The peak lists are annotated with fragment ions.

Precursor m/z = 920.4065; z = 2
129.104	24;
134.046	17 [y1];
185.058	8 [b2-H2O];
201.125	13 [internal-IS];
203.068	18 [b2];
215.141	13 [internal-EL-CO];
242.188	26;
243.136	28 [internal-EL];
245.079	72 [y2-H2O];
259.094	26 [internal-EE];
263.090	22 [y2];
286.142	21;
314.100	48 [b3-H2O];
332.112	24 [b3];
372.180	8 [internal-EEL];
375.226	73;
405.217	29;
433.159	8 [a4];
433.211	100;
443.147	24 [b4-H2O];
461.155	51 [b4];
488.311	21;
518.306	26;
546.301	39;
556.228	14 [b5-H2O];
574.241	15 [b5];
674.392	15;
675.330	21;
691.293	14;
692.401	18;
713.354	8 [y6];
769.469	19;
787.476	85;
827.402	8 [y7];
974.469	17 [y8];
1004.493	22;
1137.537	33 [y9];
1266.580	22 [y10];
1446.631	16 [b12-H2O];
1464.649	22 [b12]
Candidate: DSEELEYFNHISIED 99%
Modifications: none
Elemental formula: C80H114N18O32
Theoretical neutral mass: 1838.7847 Da
Precursor error: +7.5 ppm
Share of listed intensity explained: 49%
Bond coverage: 11 of 14
Organism: Homo sapiens
Residues whose order the peaks leave open: D1-S2, H10-S12

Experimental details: Taxon: Homo sapiens. The method of fragmentation was HCD.